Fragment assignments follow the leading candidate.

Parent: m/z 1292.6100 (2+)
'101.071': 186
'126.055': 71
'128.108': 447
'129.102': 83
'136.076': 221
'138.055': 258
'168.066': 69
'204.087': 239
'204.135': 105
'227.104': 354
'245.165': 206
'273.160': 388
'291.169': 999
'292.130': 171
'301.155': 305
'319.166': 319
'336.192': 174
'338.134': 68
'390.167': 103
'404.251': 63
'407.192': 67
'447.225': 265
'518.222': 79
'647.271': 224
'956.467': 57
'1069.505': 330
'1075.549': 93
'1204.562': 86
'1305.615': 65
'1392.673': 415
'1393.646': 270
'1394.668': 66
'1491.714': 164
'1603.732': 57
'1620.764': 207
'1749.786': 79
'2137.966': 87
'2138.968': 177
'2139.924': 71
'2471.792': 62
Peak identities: {"204.135": "y2", "291.169": "y3", "404.251": "y4", "1075.549": "y9", "1204.562": "y10", "1305.615": "y11", "1392.673": "y12", "1491.714": "y13", "1620.764": "y14", "956.467": "y16^2", "2137.966": "y18", "1069.505": "y18^2", "319.166": "b2", "447.225": "b3", "129.102": "y1-H2O", "273.160": "y3-H2O", "1603.732": "y14-NH3", "301.155": "b2-H2O", "128.108": "a1", "227.104": "PE internal", "292.130": "YQ internal", "390.167": "PEY internal", "518.222": "YQPE internal", "647.271": "PEYQE internal", "101.071": "imm. Q", "136.076": "imm. Y", "2138.968": "y18 M+1"}
ID: [Acetyl]-LYQPEYQEVSTEEQREEISGK
Probability correct: 0.99
Modified residues: acetylation on the N-terminus; Share of listed intensity explained: 78%; Backbone bonds with an ion: 12 of 20; Source protein: Hypoxia up-regulated protein 1 (HYOU1, Q9Y4L1); Species: Homo sapiens; Stretches of unproven order: L1-Y2, P4-E5, Y6-Q7, E13-E17, G20-K21

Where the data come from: Sample organism: Homo sapiens. The sample: material: ejaculated spermatozoa. For digestion, trypsin was used. Fragmentation method: HCD.